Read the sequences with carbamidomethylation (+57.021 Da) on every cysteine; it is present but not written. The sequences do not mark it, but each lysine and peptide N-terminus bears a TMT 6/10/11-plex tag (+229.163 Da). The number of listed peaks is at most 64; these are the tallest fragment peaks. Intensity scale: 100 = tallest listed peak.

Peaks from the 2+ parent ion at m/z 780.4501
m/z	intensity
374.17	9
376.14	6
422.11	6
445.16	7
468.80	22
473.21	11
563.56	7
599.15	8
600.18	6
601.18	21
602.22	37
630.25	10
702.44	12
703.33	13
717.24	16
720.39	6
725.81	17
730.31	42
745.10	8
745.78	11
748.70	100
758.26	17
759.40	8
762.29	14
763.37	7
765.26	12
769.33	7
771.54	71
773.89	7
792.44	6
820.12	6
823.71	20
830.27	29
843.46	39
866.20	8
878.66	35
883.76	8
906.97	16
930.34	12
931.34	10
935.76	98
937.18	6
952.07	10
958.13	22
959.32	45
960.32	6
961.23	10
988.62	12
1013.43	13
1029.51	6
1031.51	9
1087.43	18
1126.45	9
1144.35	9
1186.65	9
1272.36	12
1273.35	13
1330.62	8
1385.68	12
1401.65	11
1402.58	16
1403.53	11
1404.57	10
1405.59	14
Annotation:
630.25 → y5
717.24 → y6 +S
830.27 → y7 +L
959.32 → y8 +E
1087.43 → y9 +Q
1186.65 → y10 +V
1273.35 → y11 +S
374.17 → b2 +GS
473.21 → b3 +V
601.18 → b4 +Q
730.31 → b5 +E
843.46 → b6 +L
930.34 → b7 +S
1031.51 → b8 +T
1144.35 → b9 +I
1272.36 → b10 +Q
1385.68 → b11 +I
1013.43 → b8-H2O
1126.45 → b9-H2O
445.16 → a3
771.54 → precursor-H2O++
960.32 → y8 13C
Best hit: GSVQELSTIQIR
Match confidence: high, 99%
Mods: only the fixed ones
Elemental formula: C64[13C]4H119N18[15N]O22
Calculated monoisotopic mass: 1558.8882 Da
Error: -1.6 ppm
Precursor neutral mass: 1558.886 Da

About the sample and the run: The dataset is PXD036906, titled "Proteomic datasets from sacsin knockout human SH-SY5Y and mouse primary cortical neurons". Source organism: Mus musculus. The digest was prepared with trypsin. Fragment ions were generated by CID. Fragment m/z values are accurate only to about 0.5.